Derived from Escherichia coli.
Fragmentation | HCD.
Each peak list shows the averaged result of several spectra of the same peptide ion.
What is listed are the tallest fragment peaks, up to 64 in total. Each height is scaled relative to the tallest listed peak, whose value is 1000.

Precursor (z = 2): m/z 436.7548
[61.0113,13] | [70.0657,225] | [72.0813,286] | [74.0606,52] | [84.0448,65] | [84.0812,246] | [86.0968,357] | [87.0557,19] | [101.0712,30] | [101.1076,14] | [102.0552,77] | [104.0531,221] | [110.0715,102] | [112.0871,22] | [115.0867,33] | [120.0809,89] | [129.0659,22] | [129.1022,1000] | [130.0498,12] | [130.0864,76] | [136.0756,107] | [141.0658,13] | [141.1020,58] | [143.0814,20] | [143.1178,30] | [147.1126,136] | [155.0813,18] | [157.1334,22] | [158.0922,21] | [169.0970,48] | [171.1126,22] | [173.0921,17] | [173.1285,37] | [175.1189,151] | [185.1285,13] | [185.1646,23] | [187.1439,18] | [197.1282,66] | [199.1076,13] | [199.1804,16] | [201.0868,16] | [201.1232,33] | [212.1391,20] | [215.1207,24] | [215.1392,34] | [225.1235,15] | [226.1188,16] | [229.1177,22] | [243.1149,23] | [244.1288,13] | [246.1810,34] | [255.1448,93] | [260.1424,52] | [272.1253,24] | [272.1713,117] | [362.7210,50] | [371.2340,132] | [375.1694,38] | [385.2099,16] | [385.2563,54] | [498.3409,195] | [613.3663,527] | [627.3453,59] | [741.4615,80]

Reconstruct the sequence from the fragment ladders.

Precursor (2+) at m/z 436.7548: neutral mass 871.495 Da.

The y ladder begins at 19.018 (water plus a proton) and is read from the C-terminus:
y1 175.1189: +156.1011 = R
y2 272.1713: +97.0524 = P
y3 385.2563: +113.0850 = L/I
y4 498.3409: +113.0846 = L/I
y5 613.3663: +115.0254 = D
y6 741.4615: +128.0952 = K
Interval from the last y ion to the full peptide (MH+): 131.04 = M

b series from the N-terminal end, starting value H+ (1.007):
b2 260.1424: +259.1351 = tentatively K + M, order unknown
b3 375.1694: +115.0270 = D

Matched to MKDLIPR, 871.495 Da calc. The ladders do not distinguish L from I.

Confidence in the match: 0.99
Ions assigned: Imm-P (70.0657); Imm-K-17 (84.0812); Imm-L/I (86.0968); Imm-K (101.1076); Imm-M (104.0531); Imm-R-17 (112.0871); y1-17 (158.0922); y1 (175.1189); internal DL-28 (201.1232); internal DL (229.1177); b2-17 (243.1149); internal KD (244.1288); y2-17 (255.1448); b2 (260.1424); y2 (272.1713); y6-17(2+) (362.7210); y6(2+) (371.2340); b3 (375.1694); y3 (385.2563); y4 (498.3409); y5 (613.3663); y6 (741.4615)